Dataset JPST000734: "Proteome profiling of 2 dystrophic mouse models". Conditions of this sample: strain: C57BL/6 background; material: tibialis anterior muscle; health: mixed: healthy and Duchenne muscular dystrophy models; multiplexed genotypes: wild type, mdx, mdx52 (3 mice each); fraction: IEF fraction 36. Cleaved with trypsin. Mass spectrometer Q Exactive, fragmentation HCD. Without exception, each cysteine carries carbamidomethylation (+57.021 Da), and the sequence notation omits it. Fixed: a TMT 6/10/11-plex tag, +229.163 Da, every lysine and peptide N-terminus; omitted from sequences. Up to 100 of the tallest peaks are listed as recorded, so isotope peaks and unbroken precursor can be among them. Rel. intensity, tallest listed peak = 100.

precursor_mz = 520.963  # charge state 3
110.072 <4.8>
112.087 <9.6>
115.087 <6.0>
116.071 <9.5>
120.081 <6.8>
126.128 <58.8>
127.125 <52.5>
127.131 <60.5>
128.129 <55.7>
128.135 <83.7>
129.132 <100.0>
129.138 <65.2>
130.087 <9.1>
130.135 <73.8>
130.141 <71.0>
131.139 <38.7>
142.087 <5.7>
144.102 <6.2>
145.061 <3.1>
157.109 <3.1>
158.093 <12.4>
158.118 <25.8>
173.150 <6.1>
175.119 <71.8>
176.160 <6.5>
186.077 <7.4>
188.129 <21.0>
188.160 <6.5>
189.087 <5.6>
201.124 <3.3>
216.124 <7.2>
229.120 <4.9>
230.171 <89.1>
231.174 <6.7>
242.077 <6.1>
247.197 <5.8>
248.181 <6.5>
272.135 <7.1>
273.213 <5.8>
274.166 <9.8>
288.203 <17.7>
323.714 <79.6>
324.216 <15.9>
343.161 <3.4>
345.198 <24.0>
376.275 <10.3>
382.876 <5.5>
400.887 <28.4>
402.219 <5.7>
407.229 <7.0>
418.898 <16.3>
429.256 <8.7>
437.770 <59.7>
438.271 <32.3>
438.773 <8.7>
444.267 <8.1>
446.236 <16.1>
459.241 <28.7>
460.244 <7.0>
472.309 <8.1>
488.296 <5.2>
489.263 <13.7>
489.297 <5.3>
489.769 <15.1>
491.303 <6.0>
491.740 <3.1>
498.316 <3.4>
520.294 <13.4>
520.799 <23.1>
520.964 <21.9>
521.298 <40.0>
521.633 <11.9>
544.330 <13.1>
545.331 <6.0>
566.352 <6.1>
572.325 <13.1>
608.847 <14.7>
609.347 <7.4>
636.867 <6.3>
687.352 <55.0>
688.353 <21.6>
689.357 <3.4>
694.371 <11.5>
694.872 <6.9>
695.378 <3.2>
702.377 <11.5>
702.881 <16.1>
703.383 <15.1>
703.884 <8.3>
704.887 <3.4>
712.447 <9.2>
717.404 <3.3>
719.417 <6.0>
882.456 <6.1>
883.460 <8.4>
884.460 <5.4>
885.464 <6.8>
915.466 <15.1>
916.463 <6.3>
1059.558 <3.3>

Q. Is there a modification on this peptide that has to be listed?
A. No.

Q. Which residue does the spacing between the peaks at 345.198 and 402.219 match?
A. The residue matching the gap of 57.021 is glycine (G), residue mass 57.021.

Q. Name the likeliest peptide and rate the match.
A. {"DGGLDLDKNR": "99%"}

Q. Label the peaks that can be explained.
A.
175.119	y(1)
323.714	y(3)++
437.770	y(5)++
608.847	y(9)++
345.198	b(1)
402.219	b(2)
459.241	b(3)
572.325	b(4)
687.352	b(5)
915.466	b(7)
636.867	b(8)++
157.109	y(1)-H2O
158.093	y(1)-NH3
272.135	y(2)-NH3
429.256	y(5)-NH3++
544.330	a(4)
520.964	parent+++
343.161	internal-GGLD
112.087	immonium R-NH3
230.171	cleaved tag
126.128	reporter ion
127.125	reporter ion
127.131	reporter ion
128.129	reporter ion
128.135	reporter ion
129.132	reporter ion
129.138	reporter ion
130.135	reporter ion
130.141	reporter ion
131.139	reporter ion
231.174	cleaved tag M+1
324.216	y(3)++ M+1
438.271	y(5)++ M+1
438.773	y(5)++ M+2
460.244	b(3) M+1
521.298	parent+++ M+1
521.633	parent+++ M+2
545.331	a(4) M+1
609.347	y(9)++ M+1
688.353	b(5) M+1
689.357	b(5) M+2
916.463	b(7) M+1

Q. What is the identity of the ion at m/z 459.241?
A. The peak at m/z 459.241 is the ion b(3), which here means the first 3 residues (DGG), charge 1+.

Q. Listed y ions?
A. y1, y3, y5 and y9.

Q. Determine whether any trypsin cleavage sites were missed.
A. 1, C-terminal to K8.

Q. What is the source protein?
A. Rho guanine nucleotide exchange factor 17 (Arhgef17, Q80U35), residues 443 to 452.